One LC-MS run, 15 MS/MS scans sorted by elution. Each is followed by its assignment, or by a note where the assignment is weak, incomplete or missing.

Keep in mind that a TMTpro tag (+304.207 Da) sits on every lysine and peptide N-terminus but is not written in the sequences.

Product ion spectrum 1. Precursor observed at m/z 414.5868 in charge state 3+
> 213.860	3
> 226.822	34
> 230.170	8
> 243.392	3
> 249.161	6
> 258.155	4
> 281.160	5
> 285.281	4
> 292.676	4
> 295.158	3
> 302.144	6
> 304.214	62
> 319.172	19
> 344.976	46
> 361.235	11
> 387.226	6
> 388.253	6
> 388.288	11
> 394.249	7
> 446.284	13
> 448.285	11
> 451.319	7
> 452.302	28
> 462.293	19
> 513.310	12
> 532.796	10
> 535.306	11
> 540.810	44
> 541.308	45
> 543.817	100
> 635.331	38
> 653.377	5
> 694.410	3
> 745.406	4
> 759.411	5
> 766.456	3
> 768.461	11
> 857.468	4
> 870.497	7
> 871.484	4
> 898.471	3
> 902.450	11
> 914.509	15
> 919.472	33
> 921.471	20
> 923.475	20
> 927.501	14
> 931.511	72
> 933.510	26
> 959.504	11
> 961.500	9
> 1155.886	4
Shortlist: not identified

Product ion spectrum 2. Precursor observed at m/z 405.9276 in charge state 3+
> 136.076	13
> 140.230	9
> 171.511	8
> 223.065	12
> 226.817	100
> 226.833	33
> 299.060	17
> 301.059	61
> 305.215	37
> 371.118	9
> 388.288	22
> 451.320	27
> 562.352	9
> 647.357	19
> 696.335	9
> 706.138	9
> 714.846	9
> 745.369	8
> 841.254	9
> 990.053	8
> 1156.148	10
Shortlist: no confident match

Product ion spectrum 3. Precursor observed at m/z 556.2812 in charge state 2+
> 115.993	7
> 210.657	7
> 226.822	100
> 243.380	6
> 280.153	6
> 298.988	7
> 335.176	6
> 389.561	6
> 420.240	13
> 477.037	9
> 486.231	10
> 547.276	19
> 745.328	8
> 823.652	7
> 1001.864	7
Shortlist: not identified

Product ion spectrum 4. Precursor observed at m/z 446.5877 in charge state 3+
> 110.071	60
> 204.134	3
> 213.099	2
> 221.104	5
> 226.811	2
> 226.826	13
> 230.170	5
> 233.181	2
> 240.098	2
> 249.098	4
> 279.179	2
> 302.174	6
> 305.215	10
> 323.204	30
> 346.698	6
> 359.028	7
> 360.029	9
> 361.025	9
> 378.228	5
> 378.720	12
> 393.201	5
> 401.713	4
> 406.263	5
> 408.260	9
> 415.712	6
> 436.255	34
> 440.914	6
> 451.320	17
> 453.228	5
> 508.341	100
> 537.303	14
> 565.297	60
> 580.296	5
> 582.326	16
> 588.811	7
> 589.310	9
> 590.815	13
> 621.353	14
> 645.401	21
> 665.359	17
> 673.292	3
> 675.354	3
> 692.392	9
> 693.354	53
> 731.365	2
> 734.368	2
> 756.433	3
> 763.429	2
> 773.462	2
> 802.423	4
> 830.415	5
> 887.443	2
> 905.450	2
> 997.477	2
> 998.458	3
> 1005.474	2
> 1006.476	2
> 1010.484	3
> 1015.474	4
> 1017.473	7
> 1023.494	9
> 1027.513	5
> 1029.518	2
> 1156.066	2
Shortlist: no confident match

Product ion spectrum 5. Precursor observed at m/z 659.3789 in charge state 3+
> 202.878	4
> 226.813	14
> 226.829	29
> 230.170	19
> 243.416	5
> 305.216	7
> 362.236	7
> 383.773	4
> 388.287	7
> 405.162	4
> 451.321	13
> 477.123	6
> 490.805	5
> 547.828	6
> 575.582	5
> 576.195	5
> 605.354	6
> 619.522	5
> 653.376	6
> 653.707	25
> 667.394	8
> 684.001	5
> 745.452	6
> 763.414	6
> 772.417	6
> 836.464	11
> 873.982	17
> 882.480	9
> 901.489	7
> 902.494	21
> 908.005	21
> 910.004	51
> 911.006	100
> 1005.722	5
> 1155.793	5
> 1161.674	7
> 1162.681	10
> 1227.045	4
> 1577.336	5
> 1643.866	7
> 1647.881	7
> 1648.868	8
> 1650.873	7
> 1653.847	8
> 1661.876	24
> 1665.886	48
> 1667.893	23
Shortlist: {"GKGENNTSEK": 0.75, "something unlisted": 0.25}
Ions assigned: 653.707 = prec-NH3³⁺, 451.321 = y(1), 882.480 = y(5), 667.394 = y(3), 305.216 = whole tag, 362.236 = b(1), 763.414 = b(9)²⁺, 653.376 = prec-H2O³⁺, 547.828 = b(5)²⁺, 490.805 = b(4)²⁺

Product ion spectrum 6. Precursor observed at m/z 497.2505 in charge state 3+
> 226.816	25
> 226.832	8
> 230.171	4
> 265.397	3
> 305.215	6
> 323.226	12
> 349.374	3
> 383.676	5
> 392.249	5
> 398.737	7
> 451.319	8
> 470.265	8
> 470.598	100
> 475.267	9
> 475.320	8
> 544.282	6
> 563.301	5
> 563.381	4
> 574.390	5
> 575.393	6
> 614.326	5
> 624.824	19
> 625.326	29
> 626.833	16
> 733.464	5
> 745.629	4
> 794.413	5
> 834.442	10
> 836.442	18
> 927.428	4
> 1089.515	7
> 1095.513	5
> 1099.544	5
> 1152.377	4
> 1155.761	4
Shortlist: not identified

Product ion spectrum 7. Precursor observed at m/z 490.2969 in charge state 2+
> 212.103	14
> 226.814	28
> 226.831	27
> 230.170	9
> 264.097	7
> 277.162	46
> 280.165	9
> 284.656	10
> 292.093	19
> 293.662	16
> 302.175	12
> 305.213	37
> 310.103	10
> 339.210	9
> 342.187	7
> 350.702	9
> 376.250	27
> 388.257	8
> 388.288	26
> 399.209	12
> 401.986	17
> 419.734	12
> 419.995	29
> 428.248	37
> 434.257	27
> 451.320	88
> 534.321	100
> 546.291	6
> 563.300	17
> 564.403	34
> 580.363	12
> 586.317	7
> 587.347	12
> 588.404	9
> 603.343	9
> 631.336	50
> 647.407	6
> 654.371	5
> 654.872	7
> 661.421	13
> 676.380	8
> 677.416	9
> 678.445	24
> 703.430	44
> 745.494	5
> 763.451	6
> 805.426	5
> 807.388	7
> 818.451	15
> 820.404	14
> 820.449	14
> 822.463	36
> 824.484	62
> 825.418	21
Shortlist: not identified

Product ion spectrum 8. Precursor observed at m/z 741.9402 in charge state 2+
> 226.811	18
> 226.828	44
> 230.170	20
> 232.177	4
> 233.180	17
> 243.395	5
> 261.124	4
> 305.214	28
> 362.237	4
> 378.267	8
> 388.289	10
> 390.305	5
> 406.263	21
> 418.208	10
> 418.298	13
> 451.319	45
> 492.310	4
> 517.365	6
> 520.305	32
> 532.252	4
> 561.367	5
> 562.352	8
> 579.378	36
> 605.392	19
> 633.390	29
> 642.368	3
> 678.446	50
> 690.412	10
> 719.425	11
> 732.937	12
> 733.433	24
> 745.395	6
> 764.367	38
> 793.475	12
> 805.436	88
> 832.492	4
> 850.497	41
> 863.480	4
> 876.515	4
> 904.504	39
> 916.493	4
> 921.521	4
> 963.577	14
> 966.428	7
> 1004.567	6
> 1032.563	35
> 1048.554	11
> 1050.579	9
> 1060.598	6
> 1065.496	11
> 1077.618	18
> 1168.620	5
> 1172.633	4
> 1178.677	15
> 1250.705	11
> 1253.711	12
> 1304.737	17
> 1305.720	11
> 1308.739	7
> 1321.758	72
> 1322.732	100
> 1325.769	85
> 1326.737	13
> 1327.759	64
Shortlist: {"TNLGDVQK": 0.99}
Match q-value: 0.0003; Species: Bdellovibrio bacteriovorus; Residues whose order the peaks leave open: none
Ions assigned: 805.436 = b(5), 678.446 = y(3), 451.319 = y(1), 850.497 = y(5), 904.504 = b(6), 579.378 = y(2), 1032.563 = b(7), 520.305 = b(2), 633.390 = b(3), 305.214 = whole tag, 733.433 = prec-NH3²⁺, 406.263 = b(1), 605.392 = a(3), 1077.618 = y(7), 963.577 = y(6), 793.475 = y(4), 732.937 = prec-H2O²⁺, 690.412 = b(4), 562.352 = y(2)-NH3, 378.267 = a(1), 1004.567 = a(7), 1060.598 = y(7)-NH3, 561.367 = y(2)-H2O, 492.310 = a(2), 876.515 = a(6)

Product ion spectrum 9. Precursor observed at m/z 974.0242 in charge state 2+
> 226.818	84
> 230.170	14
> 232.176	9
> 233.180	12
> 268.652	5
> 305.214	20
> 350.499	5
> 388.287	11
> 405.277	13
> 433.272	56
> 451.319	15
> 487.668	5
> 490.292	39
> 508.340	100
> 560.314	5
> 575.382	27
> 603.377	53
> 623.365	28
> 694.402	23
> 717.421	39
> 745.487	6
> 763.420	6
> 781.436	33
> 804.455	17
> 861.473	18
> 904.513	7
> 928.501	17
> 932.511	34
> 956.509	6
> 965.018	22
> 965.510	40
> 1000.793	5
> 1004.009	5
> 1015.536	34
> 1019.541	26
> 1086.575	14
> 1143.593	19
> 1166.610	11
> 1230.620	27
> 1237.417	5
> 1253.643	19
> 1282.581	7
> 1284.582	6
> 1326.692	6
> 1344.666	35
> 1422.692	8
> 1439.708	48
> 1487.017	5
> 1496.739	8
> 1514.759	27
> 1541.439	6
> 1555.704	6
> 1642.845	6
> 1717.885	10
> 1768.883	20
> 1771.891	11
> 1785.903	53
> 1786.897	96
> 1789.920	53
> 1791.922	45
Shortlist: {"QGINSGASFSADGK": 0.99}
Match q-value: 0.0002; Species: Bdellovibrio bacteriovorus; Residues whose order the peaks leave open: none
Ions assigned: 508.340 = y(2), 433.272 = b(1), 603.377 = b(3), 1439.708 = b(12), 965.510 = prec-NH3²⁺, 717.421 = b(4), 490.292 = b(2), 1344.666 = y(11), 932.511 = b(7), 1015.536 = y(7), 781.436 = y(5), 623.365 = y(3), 575.382 = a(3), 1514.759 = y(13), 1230.620 = y(10), 1019.541 = b(8), 694.402 = y(4), 965.018 = prec-H2O²⁺, 305.214 = whole tag, 1253.643 = b(10), 1143.593 = y(9), 861.473 = b(6), 804.455 = b(5), 928.501 = y(6), 451.319 = y(1), 1086.575 = y(8), 405.277 = a(1), 1166.610 = b(9), 1422.692 = b(12)-NH3, 1496.739 = b(13), 904.513 = a(7), 763.420 = y(5)-H2O

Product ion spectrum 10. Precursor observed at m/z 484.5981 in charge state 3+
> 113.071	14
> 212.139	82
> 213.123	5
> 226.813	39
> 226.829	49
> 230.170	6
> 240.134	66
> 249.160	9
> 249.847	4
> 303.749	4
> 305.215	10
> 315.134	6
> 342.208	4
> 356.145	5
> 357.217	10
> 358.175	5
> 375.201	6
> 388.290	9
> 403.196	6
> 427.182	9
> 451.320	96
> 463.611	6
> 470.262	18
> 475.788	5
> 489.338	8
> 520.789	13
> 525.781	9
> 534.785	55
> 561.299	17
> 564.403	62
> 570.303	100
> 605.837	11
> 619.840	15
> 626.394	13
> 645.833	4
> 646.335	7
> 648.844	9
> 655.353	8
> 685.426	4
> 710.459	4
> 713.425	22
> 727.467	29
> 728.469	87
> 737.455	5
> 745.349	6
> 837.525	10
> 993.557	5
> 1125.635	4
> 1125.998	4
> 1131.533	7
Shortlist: no peptide assigned

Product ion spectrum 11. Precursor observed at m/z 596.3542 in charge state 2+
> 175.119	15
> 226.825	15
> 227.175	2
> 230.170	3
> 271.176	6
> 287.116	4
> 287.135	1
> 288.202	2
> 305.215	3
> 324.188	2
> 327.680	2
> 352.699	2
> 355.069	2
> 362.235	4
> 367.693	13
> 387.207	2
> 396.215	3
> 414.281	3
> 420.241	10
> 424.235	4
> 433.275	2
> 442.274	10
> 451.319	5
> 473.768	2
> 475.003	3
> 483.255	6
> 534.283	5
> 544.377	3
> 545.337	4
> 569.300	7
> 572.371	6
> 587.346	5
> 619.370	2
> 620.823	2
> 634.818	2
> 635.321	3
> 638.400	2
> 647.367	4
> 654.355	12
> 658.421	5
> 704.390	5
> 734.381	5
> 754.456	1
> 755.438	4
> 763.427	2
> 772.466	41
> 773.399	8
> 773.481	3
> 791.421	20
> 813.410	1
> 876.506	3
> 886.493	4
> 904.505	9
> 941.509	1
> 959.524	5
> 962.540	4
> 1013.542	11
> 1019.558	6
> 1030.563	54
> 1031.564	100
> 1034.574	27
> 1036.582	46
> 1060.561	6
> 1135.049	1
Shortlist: {"DNLGSIIR": 0.95}
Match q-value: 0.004; Species: Bdellovibrio bacteriovorus; Residues whose order the peaks leave open: none
Ions assigned: 772.466 = y(7), 791.421 = b(5), 175.119 = y(1), 420.241 = b(1), 904.505 = b(6), 271.176 = y(2)-NH3, 704.390 = b(4), 534.283 = b(2), 587.346 = prec-H2O²⁺, 658.421 = y(6), 755.438 = y(7)-NH3, 886.493 = b(6)-H2O, 545.337 = y(5), 647.367 = b(3), 305.215 = whole tag, 876.506 = a(6), 288.202 = y(2), 619.370 = a(3), 763.427 = a(5), 754.456 = y(7)-H2O

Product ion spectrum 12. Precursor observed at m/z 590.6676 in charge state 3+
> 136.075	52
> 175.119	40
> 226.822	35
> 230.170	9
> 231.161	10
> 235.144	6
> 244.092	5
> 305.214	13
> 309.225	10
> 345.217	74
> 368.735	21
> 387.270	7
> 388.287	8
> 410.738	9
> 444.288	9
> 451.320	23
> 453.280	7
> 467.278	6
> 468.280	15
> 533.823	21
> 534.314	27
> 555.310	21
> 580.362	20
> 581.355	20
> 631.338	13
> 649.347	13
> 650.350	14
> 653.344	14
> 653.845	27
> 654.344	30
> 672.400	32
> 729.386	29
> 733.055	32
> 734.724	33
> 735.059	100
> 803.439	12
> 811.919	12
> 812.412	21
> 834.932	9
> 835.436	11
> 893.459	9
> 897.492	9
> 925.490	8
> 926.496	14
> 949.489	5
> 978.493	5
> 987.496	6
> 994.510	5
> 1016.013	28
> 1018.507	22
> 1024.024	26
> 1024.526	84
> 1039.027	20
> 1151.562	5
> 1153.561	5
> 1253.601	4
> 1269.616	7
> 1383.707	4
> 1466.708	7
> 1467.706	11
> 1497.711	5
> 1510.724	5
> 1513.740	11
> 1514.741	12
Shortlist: unknown

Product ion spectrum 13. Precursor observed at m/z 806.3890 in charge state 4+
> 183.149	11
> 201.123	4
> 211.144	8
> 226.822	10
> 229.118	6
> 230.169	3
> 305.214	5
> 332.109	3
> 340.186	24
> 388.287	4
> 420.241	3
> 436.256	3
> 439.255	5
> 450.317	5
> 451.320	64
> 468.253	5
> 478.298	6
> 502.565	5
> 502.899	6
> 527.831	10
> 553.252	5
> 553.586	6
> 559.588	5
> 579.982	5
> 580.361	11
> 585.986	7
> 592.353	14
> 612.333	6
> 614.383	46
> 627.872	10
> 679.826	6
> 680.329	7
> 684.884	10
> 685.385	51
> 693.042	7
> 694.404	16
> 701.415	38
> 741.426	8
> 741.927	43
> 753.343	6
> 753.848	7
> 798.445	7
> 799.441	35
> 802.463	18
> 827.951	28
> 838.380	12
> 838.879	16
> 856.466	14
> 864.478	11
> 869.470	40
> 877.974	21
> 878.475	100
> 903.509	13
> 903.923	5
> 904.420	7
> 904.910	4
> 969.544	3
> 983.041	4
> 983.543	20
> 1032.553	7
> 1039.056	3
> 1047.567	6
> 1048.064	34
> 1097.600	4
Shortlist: {"DAGIHHMYEM[Oxidation]STLIDDTMFNEK": 0.75, "DAGIHHM[Oxidation]YEMSTLIDDTMFNEK": 0.10, "something unlisted": 0.15}
Localization is not certain.
Species: Bdellovibrio bacteriovorus
Ions assigned for the leading candidate: 451.320 = y(1), 694.404 = y(3), 838.879 = b(12)-H2O²⁺ 13C, 838.380 = b(12)-H2O²⁺, 580.361 = y(2), 798.445 = b(5), 753.848 = b(10)²⁺ 13C, 904.420 = b(13)²⁺ 13C, 680.329 = b(9)²⁺ 13C, 502.899 = b(10)³⁺ 13C, 753.343 = b(10)²⁺, 679.826 = b(9)²⁺, 502.565 = b(10)³⁺, 903.923 = b(13)²⁺, 468.253 = b(6)²⁺, 305.214 = whole tag, 420.241 = b(1)

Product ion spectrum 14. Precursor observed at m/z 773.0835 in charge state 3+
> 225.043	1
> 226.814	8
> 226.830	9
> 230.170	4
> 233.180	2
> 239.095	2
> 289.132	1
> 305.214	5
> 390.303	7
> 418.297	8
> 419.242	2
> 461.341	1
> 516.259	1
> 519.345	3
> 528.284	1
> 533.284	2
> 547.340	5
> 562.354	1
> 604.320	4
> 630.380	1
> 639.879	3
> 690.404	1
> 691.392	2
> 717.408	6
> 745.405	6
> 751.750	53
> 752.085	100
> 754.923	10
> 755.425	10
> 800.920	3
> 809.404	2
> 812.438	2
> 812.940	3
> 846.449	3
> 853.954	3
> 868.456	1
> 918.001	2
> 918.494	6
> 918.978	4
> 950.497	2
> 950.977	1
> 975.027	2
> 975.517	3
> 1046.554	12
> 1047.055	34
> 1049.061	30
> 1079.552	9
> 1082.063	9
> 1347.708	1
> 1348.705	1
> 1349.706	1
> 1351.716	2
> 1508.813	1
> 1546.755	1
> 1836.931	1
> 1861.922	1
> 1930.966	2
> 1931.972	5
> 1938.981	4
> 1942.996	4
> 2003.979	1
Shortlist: {"IEM[Oxidation]DTEKELANLMR": 0.99}
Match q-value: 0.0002; Species: Bdellovibrio bacteriovorus; Residues whose order the peaks leave open: T5-E6, L12-R14
Ions assigned: 752.085 = prec-CH4SO³⁺ 13C, 751.750 = prec-CH4SO³⁺, 755.425 = y(10)²⁺ 13C, 754.923 = y(10)²⁺, 418.297 = b(1), 390.303 = a(1), 717.408 = y(6), 745.405 = b(4)-CH4SO, 547.340 = b(2), 305.214 = whole tag, 604.320 = y(5), 519.345 = a(2), 846.449 = y(7), 639.879 = y(8)²⁺, 812.940 = y(11)²⁺ 13C, 800.920 = b(8)²⁺, 809.404 = b(4), 419.242 = y(3), 812.438 = y(11)²⁺, 533.284 = y(4), 516.259 = y(4)-NH3, 289.132 = y(2)-NH3, 630.380 = b(3)-CH4SO

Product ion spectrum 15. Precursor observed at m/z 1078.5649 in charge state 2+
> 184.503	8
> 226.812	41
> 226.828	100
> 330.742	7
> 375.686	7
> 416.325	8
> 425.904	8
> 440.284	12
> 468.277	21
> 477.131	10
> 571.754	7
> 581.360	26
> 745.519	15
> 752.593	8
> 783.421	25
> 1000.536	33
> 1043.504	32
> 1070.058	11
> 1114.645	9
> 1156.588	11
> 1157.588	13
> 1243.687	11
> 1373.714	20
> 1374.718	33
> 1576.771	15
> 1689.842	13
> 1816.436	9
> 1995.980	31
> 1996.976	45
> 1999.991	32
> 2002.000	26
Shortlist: {"YLSDMELPAGSAISELR": 0.90}
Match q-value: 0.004; Species: Bdellovibrio bacteriovorus; Residues whose order the peaks leave open: S3-D4, M5-E6, P8-R17
Ions assigned: 1374.718 = y(13) 13C, 1000.536 = y(10), 1043.504 = b(6), 581.360 = b(2), 783.421 = b(4), 468.277 = b(1), 1373.714 = y(13), 1157.588 = b(7) 13C, 440.284 = a(1), 1070.058 = prec-NH3²⁺, 1156.588 = b(7)

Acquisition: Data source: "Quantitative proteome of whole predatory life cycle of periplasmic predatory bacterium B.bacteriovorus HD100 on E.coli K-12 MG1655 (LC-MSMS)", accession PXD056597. The sample was taken from Bdellovibrio bacteriovorus HD100. The study measures the proteome of the predatory bacterium Bdellovibrio bacteriovorus HD100 across its whole predatory life cycle on Escherichia coli K-12 MG1655 prey, sampling from 15 min to 7 h after mixing, plus attack-phase predator and prey-only controls. Each biological replicate (five in total) was TMTpro 18-plex labelled with a pooled reference, then fractionated at high pH before LC-MS/MS. Experimental condition: strain: HD100 and K-12 MG1655; material: cell pellet; genotype: wild type; medium: Ca/HEPES buffer. Proteins were proteolysed with trypsin. Acquired on Orbitrap Fusion Lumos.